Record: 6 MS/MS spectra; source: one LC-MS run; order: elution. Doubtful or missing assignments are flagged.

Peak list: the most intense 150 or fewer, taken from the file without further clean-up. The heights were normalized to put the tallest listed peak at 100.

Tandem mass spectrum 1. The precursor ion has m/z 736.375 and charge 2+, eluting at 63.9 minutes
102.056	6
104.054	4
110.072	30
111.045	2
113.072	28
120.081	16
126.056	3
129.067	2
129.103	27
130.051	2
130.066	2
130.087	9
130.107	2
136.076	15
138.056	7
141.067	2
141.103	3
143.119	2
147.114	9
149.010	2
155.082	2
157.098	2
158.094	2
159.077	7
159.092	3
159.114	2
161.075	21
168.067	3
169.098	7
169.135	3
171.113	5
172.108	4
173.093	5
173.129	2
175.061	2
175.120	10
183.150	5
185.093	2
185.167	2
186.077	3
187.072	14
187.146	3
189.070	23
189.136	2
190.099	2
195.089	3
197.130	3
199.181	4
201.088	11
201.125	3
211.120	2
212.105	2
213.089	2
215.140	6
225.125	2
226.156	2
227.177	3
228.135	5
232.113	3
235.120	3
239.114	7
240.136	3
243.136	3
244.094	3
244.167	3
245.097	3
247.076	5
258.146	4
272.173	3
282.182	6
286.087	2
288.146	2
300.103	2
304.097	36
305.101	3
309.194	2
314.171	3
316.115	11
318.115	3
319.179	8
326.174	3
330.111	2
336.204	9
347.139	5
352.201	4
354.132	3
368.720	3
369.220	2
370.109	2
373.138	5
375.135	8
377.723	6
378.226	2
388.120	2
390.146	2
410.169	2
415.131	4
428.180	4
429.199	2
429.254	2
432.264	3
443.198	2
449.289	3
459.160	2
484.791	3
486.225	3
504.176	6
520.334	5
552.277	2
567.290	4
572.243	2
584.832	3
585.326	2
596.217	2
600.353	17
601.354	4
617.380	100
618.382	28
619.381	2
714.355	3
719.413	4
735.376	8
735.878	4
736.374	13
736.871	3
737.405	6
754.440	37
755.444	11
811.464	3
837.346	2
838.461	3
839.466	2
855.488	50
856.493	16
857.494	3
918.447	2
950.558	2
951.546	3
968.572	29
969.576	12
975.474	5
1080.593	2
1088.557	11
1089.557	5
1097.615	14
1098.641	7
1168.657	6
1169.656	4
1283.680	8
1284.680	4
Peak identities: y1 +R[Methyl] (189.136), y2 +F (336.204), y3 +I (449.289), y5 +PA (617.380), y6 +H (754.440), y6^2 (377.723), y7 +T (855.488), y8 +L (968.572), y8^2 (484.791), y9 +E (1097.615), y10 +A (1168.657), y10^2 (584.832), y11 +D (1283.680), b2 +GM (189.070), b3 +D (304.097), b4 +A (375.135), b5 +E (504.176), y1-NH3 (172.108), y2-NH3 (319.179), y3-NH3 (432.264), y5-NH3 (600.353), y7-NH3 (838.461), y8-H2O (950.558), y8-NH3 (951.546), y9-NH3 (1080.593), b3-H2O (286.087), a2 (161.075), a4 (347.139), p^2 (736.374), internal-PA-CO (141.103), internal-DA-CO (159.077), internal-PA (169.098), internal-AE-CO (173.093), internal-DA (187.072), internal-LT-CO (187.146), internal-LT-H2O (197.130), internal-AE (201.088), internal-TH-CO (211.120), internal-LT (215.140), internal-EL-H2O (225.125), internal-HP (235.120), internal-TH (239.114), internal-EL (243.136), internal-MD (247.076), internal-PAI (282.182), internal-AEL (314.171), internal-DAE (316.115), internal-MDA (318.115), internal-LTH (352.201), internal-DAEL (429.199), internal-PAIF (429.254), immonium E (102.056), immonium M (104.054), immonium H (110.072), immonium F (120.081), b3 iso1 (305.101), y6^2 iso1 (378.226), y5-NH3 iso1 (601.354), y5 iso1 (618.382), y5 iso2 (619.381), p^2 iso1 (736.871), y6 iso1 (755.444), y7-NH3 iso1 (839.466), y7 iso1 (856.493), y7 iso2 (857.494), y8 iso1 (969.576), y10 iso1 (1169.656), y11 iso1 (1284.680)
Leading candidate: GMDAELTHPAIFR[Methyl]
Match probability: 0.90
Elemental formula: C65H102N18O19S
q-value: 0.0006
Source protein: Putative PQQ biosynthesis protein C (pqqC, Q1PYI1)

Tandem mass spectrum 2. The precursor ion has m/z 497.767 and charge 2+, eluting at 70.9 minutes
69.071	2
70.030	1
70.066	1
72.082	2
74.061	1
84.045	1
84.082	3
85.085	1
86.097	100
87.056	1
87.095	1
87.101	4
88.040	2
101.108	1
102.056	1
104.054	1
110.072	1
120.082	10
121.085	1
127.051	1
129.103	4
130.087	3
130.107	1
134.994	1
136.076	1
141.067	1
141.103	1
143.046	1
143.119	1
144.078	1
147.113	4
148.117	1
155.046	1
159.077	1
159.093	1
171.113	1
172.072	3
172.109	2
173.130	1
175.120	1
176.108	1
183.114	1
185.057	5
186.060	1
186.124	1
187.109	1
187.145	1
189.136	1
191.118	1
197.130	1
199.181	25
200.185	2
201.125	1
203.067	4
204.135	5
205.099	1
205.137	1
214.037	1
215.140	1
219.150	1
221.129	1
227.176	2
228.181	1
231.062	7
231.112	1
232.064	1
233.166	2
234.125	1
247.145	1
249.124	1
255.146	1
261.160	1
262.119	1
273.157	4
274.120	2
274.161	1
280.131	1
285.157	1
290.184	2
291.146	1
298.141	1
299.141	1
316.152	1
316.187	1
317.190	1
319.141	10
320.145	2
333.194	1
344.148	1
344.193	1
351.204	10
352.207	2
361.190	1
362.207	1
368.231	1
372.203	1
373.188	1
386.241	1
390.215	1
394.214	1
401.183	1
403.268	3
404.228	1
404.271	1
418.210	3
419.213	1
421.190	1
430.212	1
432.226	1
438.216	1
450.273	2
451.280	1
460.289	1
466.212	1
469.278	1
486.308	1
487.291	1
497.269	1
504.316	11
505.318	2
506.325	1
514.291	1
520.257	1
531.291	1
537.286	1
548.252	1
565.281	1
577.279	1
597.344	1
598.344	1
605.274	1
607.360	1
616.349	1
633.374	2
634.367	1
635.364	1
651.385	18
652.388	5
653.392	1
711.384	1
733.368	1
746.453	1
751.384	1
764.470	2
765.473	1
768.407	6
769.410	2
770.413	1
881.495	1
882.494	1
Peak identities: y1 +R[Methyl] (189.136), y2 +T (290.184), y3 +L (403.268), y4 +T (504.316), y5 +F (651.385), y6 +I (764.470), b2 +DD (231.062), b3 +I (344.148), y1-NH3 (172.109), y2-NH3 (273.157), y3-NH3 (386.241), y4-H2O (486.308), y4-NH3 (487.291), y5-H2O (633.374), y5-H2O^2 (317.190), y6-H2O (746.453), a1 (88.040), a2 (203.067), a3 (316.152), internal-TL-CO (187.145), internal-TL-H2O (197.130), internal-TL (215.140), internal-FT-CO (221.129), internal-FT-H2O (231.112), internal-IF-CO (233.166), internal-FT (249.124), internal-IF (261.160), internal-TLT (316.187), internal-IFT (362.207), immonium T (74.061), immonium L/I (86.097), immonium F (120.082), immonium L/I iso1 (87.101), immonium F iso1 (121.085), b2 iso1 (232.064), y2-NH3 iso1 (274.161), y3 iso1 (404.271), y4 iso1 (505.318), y4 iso2 (506.325), y5 iso1 (652.388), y5 iso2 (653.392), y6 iso1 (765.473)
Leading candidate: DDIFTLTR[Methyl]
Match probability: 0.90
Elemental formula: C44H71N11O15
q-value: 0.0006
Source protein: Glutamate synthase (NADPH) large chain (KsCSTR_11170, Q1PYI0)

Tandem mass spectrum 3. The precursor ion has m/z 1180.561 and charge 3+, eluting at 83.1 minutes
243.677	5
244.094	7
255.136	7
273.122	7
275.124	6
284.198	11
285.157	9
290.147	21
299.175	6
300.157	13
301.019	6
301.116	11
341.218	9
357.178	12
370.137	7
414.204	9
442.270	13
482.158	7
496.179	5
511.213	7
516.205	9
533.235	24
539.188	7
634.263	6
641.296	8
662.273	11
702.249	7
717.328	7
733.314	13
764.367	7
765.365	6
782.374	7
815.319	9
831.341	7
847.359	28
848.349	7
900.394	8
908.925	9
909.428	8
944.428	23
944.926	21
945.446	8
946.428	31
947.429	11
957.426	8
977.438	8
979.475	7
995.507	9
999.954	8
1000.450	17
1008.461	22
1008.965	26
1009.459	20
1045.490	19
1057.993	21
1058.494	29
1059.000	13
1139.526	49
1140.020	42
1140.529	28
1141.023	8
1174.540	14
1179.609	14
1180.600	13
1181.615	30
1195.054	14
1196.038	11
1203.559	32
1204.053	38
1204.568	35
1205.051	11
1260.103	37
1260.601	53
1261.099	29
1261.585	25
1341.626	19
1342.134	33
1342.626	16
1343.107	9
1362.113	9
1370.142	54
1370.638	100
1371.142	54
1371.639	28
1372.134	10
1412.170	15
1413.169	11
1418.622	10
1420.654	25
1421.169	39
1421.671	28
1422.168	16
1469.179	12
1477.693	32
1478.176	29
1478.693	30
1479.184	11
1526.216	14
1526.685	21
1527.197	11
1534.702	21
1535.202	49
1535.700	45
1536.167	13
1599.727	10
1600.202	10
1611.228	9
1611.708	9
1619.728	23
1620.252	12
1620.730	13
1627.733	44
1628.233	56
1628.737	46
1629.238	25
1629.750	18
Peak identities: y2 +DR (290.147), y4 +NE (533.235), y5 +E (662.273), y6 +A (733.314), y7 +N (847.359), y8 +V (946.428), y9 +V (1045.490), y10 +E (1174.540), y16^2 (944.428), y17^2 +Q (1008.461), y18^2 +V (1057.993), y19^2 +Y (1139.526), y20^2 +Q (1203.559), y21^2 +L (1260.103), y22^2 +Y (1341.626), y23^2 +G (1370.142), y24^2 +T (1420.654), y25^2 +N (1477.693), y26^2 +N (1534.702), y28^2 +GE (1627.733), b3 +GII (284.198), b4 +G (341.218), y2-NH3 (273.122), y4-NH3 (516.205), y15-NH3^2 (900.394), y17-NH3^2 (999.954), y20-NH3^2 (1195.054), y24-NH3^2 (1412.170), y25-NH3^2 (1469.179), y26-NH3^2 (1526.216), b8-NH3 (782.374), internal-EN (244.094), internal-VNA (285.157), internal-VQA (299.175), internal-IGE (300.157), internal-GEN (301.116), y16^2 iso1 (944.926), y8 iso1 (947.429), y17-NH3^2 iso1 (1000.450), y17^2 iso1 (1008.965), y17^2 iso2 (1009.459), y18^2 iso1 (1058.494), y18^2 iso2 (1059.000), y19^2 iso1 (1140.020), y19^2 iso2 (1140.529), y19^2 iso3 (1141.023), y20^2 iso1 (1204.053), y21^2 iso1 (1260.601), y21^2 iso2 (1261.099), y22^2 iso1 (1342.134), y22^2 iso2 (1342.626), y23^2 iso1 (1370.638), y23^2 iso2 (1371.142), y23^2 iso3 (1371.639), y26^2 iso1 (1535.202), y26^2 iso2 (1535.700), y28^2 iso1 (1628.233), y28^2 iso2 (1628.737), y28^2 iso3 (1629.238)
Leading candidate: GIIGENNTGYLQYVQANRENEEVVNAENEDR isolated at M+2
Match probability: 0.90
Elemental formula: C147H229N45O57
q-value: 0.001
Source protein: DUF1318 domain-containing protein (KsCSTR_46470, A0A2C9CJF3)

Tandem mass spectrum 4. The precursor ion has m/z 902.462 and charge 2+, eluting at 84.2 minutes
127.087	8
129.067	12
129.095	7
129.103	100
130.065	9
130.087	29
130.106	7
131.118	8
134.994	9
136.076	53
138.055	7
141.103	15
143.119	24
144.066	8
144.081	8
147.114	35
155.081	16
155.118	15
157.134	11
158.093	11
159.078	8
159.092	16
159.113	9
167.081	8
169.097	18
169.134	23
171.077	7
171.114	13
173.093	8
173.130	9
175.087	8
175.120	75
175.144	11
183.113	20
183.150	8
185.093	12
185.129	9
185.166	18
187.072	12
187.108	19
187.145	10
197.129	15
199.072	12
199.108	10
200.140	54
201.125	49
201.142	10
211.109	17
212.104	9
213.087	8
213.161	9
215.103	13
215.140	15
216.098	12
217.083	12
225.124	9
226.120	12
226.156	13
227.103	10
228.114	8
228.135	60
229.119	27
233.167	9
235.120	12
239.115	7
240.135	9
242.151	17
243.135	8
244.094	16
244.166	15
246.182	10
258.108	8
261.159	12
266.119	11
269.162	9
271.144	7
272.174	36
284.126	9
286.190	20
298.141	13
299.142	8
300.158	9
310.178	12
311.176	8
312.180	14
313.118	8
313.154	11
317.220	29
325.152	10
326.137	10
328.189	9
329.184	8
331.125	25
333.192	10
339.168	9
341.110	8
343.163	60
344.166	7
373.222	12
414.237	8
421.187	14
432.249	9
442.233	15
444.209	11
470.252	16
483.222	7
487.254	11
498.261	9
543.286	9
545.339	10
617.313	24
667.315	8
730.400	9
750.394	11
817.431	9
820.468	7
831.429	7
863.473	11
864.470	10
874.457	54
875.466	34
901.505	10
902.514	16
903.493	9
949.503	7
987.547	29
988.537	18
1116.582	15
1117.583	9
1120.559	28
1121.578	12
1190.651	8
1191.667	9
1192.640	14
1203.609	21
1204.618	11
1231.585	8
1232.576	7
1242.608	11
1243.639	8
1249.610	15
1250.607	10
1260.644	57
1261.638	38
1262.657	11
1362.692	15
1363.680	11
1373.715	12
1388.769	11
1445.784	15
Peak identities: y1 +R (175.120), y2 +H (312.180), y4 +GT (470.252), y5 +F (617.313), y6 +I (730.400), y7 +S (817.431), y8 +G (874.457), y9 +I (987.547), y10 +E (1116.582), y11 +S (1203.609), y12 +G (1260.644), y13 +L (1373.715), b2 +VS (187.108), b5 +ENL (543.286), y1-NH3 (158.093), y12-H2O (1242.608), b2-H2O (169.097), b3-H2O (298.141), a2 (159.113), internal-EIG (300.158), internal-SEN-H2O (313.118), internal-SEN (331.125), internal-SENL (444.209), y8 iso1 (875.466), y10 iso1 (1117.583), y11 iso1 (1204.618), y12 iso1 (1261.638)
Leading candidate: VSENLGSEIGSIFGTHR isolated at M+1
Match probability: 0.99
Elemental formula: C77H123N23O27
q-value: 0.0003
Source protein: Phosphoenolpyruvate-protein phosphotransferase (ptsI, Q1PXY6)

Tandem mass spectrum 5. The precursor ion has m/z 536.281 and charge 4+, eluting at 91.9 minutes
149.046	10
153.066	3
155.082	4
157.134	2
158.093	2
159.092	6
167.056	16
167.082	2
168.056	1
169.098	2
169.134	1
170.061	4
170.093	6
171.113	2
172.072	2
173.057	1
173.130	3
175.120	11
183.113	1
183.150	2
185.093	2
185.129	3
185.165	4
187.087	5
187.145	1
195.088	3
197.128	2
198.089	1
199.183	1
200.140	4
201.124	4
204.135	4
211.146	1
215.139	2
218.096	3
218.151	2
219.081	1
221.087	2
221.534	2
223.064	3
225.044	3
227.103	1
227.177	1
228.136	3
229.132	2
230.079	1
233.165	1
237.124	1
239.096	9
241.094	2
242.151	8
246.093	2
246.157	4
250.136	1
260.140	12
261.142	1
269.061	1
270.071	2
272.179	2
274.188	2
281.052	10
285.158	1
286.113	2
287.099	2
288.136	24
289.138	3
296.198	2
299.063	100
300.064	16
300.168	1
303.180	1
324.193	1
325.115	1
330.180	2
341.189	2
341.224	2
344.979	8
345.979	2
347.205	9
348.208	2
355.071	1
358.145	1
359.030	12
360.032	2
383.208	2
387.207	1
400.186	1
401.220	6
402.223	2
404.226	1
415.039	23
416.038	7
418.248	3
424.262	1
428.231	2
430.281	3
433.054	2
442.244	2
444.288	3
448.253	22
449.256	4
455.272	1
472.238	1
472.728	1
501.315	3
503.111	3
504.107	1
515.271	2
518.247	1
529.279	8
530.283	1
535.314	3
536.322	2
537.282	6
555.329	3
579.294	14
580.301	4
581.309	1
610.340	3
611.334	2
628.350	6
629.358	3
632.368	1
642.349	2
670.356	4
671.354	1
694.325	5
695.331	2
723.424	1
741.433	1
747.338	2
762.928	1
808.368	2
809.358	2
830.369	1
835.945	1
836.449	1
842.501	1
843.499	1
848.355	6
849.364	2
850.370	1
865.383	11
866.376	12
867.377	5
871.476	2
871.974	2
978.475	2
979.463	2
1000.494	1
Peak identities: y2 +GK (204.135), y4 +TH (442.244), y5 +L (555.329), y6 +D (670.356), y11^3 (428.231), y14^2 +FQI (835.945), y15^2 +A (871.476), b2 +NM (246.093), a2 (218.096), y6 iso1 (671.354), y14^2 iso1 (836.449), y15^2 iso1 (871.974)
Leading candidate: NMGPAFQIRDDLIDLTHGK isolated at M+1
Match probability: 0.80
Other contenders: none of these (0.20)

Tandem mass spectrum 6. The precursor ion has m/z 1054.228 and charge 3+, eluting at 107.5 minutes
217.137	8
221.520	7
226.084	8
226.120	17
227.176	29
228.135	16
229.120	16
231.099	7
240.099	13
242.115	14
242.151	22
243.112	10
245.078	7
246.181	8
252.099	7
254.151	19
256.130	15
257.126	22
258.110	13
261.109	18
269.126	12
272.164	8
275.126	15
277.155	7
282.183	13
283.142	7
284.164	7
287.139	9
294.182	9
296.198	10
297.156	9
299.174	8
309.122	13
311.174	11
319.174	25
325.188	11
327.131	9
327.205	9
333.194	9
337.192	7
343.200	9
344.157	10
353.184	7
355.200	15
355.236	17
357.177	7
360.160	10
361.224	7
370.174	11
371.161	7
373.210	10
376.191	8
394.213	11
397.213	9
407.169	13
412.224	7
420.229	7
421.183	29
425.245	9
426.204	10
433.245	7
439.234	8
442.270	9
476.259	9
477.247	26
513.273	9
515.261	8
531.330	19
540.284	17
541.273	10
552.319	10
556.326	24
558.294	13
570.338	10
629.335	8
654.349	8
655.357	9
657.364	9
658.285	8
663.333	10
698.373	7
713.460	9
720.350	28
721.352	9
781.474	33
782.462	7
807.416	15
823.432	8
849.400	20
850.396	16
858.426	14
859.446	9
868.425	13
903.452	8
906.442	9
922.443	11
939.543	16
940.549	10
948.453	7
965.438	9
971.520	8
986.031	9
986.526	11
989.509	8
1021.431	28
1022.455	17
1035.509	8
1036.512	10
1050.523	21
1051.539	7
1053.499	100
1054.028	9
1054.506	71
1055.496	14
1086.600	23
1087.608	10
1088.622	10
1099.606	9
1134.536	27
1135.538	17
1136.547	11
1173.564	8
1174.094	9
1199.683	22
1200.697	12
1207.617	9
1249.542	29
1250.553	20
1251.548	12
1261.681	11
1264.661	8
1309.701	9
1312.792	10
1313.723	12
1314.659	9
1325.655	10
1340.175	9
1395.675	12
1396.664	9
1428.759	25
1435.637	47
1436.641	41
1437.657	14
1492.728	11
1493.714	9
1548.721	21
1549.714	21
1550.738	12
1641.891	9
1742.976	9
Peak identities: y3 +SVR (361.224), y5 +GL (531.330), y7 +M[Oxidation]E (807.416), y8 +D (922.443), y9 +K (1050.523), y13 (1492.728), y16^2 +TLV (903.452), b2 +II (227.176), b3 +Q (355.236), b5 +QS (570.338), y9-CH4SO (986.526), y21-NH3^2 (1173.564), b5-H2O (552.319)
Leading candidate: IIQQSINQQTAETLVDDVIKDM[Oxidation]EGLSVR isolated at M+1
Match probability: 0.75
Other contenders: IIQQSIN[Deamidated]QQTAETLVDDVIKDM[Oxidation]EGLSVR (0.05); none of these (0.20)

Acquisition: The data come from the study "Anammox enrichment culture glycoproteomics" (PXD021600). Species listed for the study: Candidatus Kuenenia stuttgartensis and Candidatus Brocadia sapporoensis. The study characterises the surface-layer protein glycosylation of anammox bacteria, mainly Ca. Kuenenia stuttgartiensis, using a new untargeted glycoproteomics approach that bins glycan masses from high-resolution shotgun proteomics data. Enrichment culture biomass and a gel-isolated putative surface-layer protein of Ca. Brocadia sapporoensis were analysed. Conditions of this sample: material: enrichment culture biomass. The protein sample was treated with trypsin for digestion. How were the spectra acquired? On Q Exactive, using HCD.